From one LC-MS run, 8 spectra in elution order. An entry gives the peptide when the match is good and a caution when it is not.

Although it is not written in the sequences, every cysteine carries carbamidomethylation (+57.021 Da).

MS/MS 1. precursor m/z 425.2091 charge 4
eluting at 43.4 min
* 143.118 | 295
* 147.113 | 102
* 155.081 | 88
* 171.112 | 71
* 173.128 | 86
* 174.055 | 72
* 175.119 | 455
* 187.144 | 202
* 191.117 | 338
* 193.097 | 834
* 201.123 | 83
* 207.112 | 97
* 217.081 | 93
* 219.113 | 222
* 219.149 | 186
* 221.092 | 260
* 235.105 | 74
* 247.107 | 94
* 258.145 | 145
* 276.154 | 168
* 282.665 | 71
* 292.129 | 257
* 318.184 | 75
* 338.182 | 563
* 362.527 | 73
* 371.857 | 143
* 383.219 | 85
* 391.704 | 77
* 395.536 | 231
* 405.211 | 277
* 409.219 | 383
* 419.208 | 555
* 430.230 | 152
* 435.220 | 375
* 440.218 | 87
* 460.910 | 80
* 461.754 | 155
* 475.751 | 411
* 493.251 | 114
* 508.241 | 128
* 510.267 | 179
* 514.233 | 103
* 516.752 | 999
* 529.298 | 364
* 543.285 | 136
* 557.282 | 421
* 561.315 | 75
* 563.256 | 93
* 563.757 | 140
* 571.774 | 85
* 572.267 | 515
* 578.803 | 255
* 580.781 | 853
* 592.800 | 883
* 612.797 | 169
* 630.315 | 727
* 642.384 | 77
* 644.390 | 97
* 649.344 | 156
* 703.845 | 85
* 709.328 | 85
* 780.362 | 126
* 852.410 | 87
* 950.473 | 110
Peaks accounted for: 175.119 -> y1 +R; 383.219 -> y3 +HA; 391.704 -> y6^2+ +NER; 435.220 -> y7^2+ +S; 516.752 -> y8^2+ +Y; 580.781 -> y9^2+ +Q; 630.315 -> y10^2+ +V; 703.845 -> y11^2+ +F; 493.251 -> y12^3+ +A; 221.092 -> b2 +GY; 292.129 -> b3 +A; 852.410 -> y7-NH3; 508.241 -> y8-NH3^2+; 571.774 -> y9-H2O^2+; 572.267 -> y9-NH3^2+; 193.097 -> a2
Top hit: GYAFVQYSNERHAR
Confidence: 0.99
Modified residues: none
Cleavages seen: 9 of 13
Protein match: RNA-binding protein Raly (RALY, Q9UKM9)

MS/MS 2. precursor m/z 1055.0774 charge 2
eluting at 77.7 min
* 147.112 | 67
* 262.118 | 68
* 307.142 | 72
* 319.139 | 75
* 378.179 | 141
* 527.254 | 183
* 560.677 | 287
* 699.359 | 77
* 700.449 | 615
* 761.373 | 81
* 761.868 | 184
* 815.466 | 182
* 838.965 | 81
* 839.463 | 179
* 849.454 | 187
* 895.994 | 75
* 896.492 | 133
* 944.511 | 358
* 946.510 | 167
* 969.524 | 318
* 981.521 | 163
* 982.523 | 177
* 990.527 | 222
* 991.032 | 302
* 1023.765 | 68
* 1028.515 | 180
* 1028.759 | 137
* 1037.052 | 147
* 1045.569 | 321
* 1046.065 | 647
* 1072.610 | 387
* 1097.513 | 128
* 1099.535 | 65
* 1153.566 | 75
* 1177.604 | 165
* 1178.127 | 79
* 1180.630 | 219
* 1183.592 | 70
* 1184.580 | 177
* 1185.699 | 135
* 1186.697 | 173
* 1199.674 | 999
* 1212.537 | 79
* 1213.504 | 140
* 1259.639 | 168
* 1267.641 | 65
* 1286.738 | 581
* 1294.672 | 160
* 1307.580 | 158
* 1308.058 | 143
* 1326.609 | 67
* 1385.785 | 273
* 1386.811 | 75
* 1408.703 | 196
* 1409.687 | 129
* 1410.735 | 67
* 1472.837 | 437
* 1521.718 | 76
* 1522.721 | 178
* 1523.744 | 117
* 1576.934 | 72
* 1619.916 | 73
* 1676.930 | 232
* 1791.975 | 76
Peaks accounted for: 147.112 -> y1 +K; 700.449 -> y7; 815.466 -> y8 +D; 944.511 -> y9 +E; 1072.610 -> y10 +K; 1185.699 -> y11 +L; 1286.738 -> y12 +T; 1472.837 -> y14 +SV; 1619.916 -> y15 +F; 1676.930 -> y16 +G; 838.965 -> y16^2+; 895.994 -> y17^2+ +N; 969.524 -> y18^2+ +F; 1408.703 -> b13; 981.521 -> b19^2+; 1045.569 -> prec-H2O^2+; 1046.065 -> prec-NH3^2+; 262.118 -> internal-FN; 319.139 -> internal-FNG; 839.463 -> y16^2+ 13C; 896.492 -> y17^2+ 13C; 1186.697 -> y11 13C
Top hit: GIFNGFSVTLKEDGVRGLAK at M+1
Confidence: 0.90
Modified residues: none
Cleavages seen: 12 of 19
Protein match: Solute carrier family 25 member 3 (SLC25A3, Q00325)

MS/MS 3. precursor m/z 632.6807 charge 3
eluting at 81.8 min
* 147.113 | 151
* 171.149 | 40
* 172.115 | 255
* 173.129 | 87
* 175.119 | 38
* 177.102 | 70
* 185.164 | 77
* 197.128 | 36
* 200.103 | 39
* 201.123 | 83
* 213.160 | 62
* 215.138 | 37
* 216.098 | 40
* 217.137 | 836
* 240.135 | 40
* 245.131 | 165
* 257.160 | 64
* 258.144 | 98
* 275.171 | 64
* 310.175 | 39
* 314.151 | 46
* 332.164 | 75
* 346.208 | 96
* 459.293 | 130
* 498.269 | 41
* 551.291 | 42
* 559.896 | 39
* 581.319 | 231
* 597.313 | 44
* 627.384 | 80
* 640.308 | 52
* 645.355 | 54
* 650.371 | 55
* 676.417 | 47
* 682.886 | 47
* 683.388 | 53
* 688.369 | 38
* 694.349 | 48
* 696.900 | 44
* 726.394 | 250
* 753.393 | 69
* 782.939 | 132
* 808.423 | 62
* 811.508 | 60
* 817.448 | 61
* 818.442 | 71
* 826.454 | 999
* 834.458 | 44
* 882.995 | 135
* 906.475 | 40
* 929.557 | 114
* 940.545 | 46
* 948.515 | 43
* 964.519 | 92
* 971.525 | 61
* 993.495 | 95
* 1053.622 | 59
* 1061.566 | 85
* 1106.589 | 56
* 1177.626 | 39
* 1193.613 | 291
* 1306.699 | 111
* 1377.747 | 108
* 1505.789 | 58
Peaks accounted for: 147.113 -> y1 +K; 275.171 -> y2 +Q; 346.208 -> y3 +A; 459.293 -> y4 +I; 645.355 -> y6 +AD; 726.394 -> y13^2+; 782.939 -> y14^2+ +L; 826.454 -> y15^2+ +S; 882.995 -> y16^2+ +I; 245.131 -> b2 +MI; 332.164 -> b3 +S; 257.160 -> y2-H2O; 258.144 -> y2-NH3; 940.545 -> y9-H2O; 817.448 -> y15-H2O^2+; 314.151 -> b3-H2O; 217.137 -> a2; 948.515 -> prec^2+; 173.129 -> internal-IS-CO; 200.103 -> internal-AQ; 201.123 -> internal-IS
Top hit: MISLSYSRISLADIAQK
Confidence: 0.99
Modified residues: none
Cleavages seen: 9 of 16
Protein match: 26S proteasome non-ATPase regulatory subunit 3 (PSMD3, O43242)

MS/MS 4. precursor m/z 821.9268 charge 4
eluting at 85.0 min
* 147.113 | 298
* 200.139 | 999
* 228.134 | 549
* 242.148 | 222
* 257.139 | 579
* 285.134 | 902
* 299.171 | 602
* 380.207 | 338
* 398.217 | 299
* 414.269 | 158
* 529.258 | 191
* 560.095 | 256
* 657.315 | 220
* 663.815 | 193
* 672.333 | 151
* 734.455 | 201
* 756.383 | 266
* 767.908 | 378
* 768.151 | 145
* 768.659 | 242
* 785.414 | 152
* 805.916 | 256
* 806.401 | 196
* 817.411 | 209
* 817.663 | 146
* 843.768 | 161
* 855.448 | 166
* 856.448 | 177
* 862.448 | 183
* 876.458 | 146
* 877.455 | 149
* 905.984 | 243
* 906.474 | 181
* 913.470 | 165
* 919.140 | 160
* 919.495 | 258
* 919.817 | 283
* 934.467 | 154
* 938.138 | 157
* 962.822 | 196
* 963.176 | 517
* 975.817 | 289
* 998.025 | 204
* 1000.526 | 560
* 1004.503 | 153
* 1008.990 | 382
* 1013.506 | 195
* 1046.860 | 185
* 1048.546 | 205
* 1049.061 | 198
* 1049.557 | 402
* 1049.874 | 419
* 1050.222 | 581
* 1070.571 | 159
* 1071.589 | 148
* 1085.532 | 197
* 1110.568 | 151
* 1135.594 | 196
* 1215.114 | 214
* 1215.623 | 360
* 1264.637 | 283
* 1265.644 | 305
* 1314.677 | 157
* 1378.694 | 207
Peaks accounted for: 147.113 -> y1 +K; 734.455 -> y13^2+; 1070.571 -> y19^2+; 1215.114 -> y21^2+ +CE; 1264.637 -> y22^2+ +V; 876.458 -> y23^3+ +V; 919.140 -> y24^3+ +Q; 962.822 -> y25^3+ +M; 1000.526 -> y26^3+ +I; 1049.557 -> y27^3+ +F; 285.134 -> b2 +HF; 398.217 -> b3 +I; 529.258 -> b4 +M; 657.315 -> b5 +Q; 756.383 -> b6 +V; 855.448 -> b7 +V; 975.817 -> b25^3+; 1013.506 -> b26^3+ +L; 380.207 -> b3-H2O; 257.139 -> a2; 817.411 -> prec-NH3^4+; 242.148 -> internal-VAA; 817.663 -> prec-NH3^4+ 13C; 856.448 -> b7 13C; 1215.623 -> y21^2+ 13C
Top hit: HFIMQVVCEATQCPDTRVRVAALQNLVK at M+1
Confidence: 0.80
Not ruled out: HFIMQVVCEATQ(+0.98)CPDTRVRVAALQNLVK (0.05)
Protein match: Importin subunit beta-1 (KPNB1, Q14974)

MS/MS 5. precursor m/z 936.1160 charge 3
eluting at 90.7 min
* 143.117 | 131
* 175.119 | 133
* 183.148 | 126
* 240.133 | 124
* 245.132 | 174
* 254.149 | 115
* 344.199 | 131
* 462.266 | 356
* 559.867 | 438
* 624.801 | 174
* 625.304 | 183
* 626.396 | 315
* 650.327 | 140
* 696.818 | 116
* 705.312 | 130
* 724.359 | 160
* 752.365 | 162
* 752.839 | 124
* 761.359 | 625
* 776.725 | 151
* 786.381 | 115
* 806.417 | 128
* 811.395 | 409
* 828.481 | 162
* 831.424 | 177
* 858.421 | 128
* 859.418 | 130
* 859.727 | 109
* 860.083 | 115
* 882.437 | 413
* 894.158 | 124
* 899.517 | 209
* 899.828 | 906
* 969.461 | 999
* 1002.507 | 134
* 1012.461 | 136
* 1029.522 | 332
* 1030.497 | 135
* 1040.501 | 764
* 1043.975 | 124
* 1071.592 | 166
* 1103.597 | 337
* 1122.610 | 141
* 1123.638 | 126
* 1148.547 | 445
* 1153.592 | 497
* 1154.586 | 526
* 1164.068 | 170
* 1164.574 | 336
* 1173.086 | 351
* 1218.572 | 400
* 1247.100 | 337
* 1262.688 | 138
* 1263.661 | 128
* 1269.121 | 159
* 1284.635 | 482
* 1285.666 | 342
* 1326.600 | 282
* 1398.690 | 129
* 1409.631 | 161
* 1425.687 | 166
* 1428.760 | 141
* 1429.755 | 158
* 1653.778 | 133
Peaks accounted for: 175.119 -> y1 +R; 462.266 -> y4 +STV; 724.359 -> y6 +FD; 811.395 -> y7 +S; 882.437 -> y8 +A; 969.461 -> y9 +S; 1040.501 -> y10 +A; 1153.592 -> y11 +L; 1284.635 -> y12 +M; 1012.461 -> b10; 1154.586 -> y11 13C
Top hit: WSPTGPGTNNPNANLMLASASFDSTVR at M+1
Confidence: 0.90
Modified residues: none
Cleavages seen: 10 of 26
Protein match: F-box-like/WD repeat-containing protein TBL1XR1 (TBL1XR1, Q9BZK7)

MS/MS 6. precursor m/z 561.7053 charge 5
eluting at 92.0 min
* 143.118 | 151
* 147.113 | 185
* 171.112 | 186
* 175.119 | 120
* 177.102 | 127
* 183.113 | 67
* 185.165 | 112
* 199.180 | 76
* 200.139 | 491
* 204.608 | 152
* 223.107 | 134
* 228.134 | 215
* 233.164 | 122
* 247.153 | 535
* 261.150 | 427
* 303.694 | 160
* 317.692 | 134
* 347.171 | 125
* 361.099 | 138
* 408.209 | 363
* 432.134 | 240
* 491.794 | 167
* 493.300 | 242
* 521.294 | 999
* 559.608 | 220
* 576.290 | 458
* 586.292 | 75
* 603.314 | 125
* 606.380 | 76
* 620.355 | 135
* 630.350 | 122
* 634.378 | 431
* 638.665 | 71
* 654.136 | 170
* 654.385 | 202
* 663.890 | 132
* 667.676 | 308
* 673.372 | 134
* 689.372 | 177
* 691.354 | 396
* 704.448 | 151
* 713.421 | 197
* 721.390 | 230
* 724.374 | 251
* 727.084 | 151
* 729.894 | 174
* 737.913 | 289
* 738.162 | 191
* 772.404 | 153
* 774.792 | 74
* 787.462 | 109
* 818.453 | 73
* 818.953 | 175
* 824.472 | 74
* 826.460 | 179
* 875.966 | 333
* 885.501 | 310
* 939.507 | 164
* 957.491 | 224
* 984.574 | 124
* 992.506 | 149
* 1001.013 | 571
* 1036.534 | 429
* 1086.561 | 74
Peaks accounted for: 147.113 -> y1 +K; 824.472 -> y6; 939.507 -> y7 +D; 818.453 -> y13^2+; 875.966 -> y14^2+ +D; 957.491 -> y15^2+ +Y; 638.665 -> y15^3+; 1001.013 -> y16^2+ +S; 667.676 -> y16^3+; 1036.534 -> y17^2+ +A; 691.354 -> y17^3+; 724.374 -> y18^3+ +V; 408.209 -> b3 +RHN; 204.608 -> b3^2+; 521.294 -> b4 +L; 261.150 -> b4^2+; 634.378 -> b5 +I; 317.692 -> b5^2+; 992.506 -> y16-NH3^2+; 787.462 -> b7-NH3; 493.300 -> a4; 606.380 -> a5; 143.118 -> internal-VA-CO; 171.112 -> internal-VA; 200.139 -> internal-NL-CO; 228.134 -> internal-NL
Top hit: RHNLIVASYDVVRNDIDFFRNIK
Confidence: 0.99
Modified residues: none
Cleavages seen: 11 of 22
Protein match: TATA-binding protein-associated factor 172 (BTAF1, O14981)

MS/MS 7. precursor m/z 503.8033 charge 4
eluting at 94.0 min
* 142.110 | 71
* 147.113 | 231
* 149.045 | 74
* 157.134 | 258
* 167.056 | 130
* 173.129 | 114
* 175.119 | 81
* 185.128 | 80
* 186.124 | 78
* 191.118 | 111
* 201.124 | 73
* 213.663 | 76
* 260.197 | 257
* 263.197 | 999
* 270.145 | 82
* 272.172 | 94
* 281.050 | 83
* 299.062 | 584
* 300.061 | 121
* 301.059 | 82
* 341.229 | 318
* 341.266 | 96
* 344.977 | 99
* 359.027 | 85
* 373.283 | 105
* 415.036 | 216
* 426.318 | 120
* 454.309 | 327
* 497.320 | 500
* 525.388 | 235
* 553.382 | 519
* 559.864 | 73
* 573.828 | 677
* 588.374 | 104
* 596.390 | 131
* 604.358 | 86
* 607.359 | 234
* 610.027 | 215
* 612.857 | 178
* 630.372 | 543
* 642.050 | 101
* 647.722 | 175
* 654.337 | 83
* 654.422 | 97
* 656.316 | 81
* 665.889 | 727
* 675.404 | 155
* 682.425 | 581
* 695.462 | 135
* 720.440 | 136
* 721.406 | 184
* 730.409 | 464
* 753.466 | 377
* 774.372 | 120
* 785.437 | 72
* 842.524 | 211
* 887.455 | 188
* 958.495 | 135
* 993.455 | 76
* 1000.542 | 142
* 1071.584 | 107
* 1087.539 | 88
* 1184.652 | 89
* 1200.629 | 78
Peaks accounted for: 147.113 -> y1 +K; 260.197 -> y2 +L; 373.283 -> y3 +L; 588.374 -> y5 +SQ; 675.404 -> y6 +S; 573.828 -> y10^2+; 630.372 -> y11^2+ +I; 665.889 -> y12^2+ +A; 730.409 -> y13^2+ +E; 610.027 -> y16^3+ +RLV; 647.722 -> y17^3+ +L; 185.128 -> b2 +AL; 341.229 -> b3 +R; 553.382 -> b5 +LV; 682.425 -> b6 +E; 753.466 -> b7 +A; 612.857 -> b11^2+; 721.406 -> y13-H2O^2+; 157.134 -> a2; 525.388 -> a5; 173.129 -> internal-IS-CO; 201.124 -> internal-IS
Top hit: ALRLVEAISRDLSSQLLK
Confidence: 0.99
Modified residues: none
Cleavages seen: 13 of 17
Protein match: Cytoplasmic dynein 1 heavy chain 1 (DYNC1H1, Q14204)

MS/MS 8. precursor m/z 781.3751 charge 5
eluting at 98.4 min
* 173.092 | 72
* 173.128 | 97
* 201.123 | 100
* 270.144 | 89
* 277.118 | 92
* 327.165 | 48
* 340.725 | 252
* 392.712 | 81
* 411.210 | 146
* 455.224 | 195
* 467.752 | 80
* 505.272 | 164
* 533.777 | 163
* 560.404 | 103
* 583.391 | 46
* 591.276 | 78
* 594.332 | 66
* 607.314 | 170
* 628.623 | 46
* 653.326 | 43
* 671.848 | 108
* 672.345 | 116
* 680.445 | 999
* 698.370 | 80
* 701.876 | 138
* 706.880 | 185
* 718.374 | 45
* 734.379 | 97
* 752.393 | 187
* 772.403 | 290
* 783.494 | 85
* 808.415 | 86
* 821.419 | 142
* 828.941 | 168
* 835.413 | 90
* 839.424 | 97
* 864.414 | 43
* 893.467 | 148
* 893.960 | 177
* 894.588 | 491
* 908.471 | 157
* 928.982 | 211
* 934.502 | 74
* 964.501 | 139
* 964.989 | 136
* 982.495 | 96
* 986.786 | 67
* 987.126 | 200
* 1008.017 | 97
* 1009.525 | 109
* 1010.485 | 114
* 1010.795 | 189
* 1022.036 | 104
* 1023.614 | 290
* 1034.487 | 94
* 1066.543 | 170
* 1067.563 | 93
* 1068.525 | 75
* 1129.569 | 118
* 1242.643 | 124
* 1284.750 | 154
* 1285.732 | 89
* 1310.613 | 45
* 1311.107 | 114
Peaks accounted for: 698.370 -> y5; 835.413 -> y6 +H; 982.495 -> y7 +F; 1129.569 -> y8 +F; 1242.643 -> y9 +L; 706.880 -> y11^2+ +AV; 772.403 -> y12^2+ +M; 828.941 -> y13^2+ +I; 893.467 -> y14^2+ +E; 928.982 -> y15^2+ +A; 964.501 -> y16^2+ +A; 1008.017 -> y17^2+ +S; 672.345 -> y17^3+; 1310.613 -> y22^2+; 986.786 -> y26^3+; 1010.485 -> y27^3+ +A; 201.123 -> b2 +IS; 864.414 -> b18^2+; 270.144 -> b3-H2O; 173.128 -> a2; 987.126 -> y26^3+ 13C; 1311.107 -> y22^2+ 13C
Top hit: ISSIQATTAAGSGHPTSCCSAAEIMAVLFFHTMRYK at M+1
Confidence: 0.85
Modified residues: only the fixed ones
Cleavages seen: 17 of 35
Protein match: Transketolase (TKT, P29401)

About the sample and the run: Sample: Homo sapiens. The study asks how much of the proteome change seen in cell-cycle-arrested human NB4 myeloid leukemia cells reflects arrest-specific stress rather than normal cell cycle regulation. Cells were arrested in G0/G1 by serum starvation, in S phase by hydroxyurea or in G2 by the CDK1 inhibitor RO-3306, in triplicate. Label-free proteomes were compared with each other and with an earlier elutriation dataset. Experimental condition: strain: NB4; material: cells; medium: RPMI-1640; method: label-free nanoLC-MS/MS, Q Exactive, Top10 HCD. Proteolysis was carried out with trypsin. Peptide fragmentation: HCD.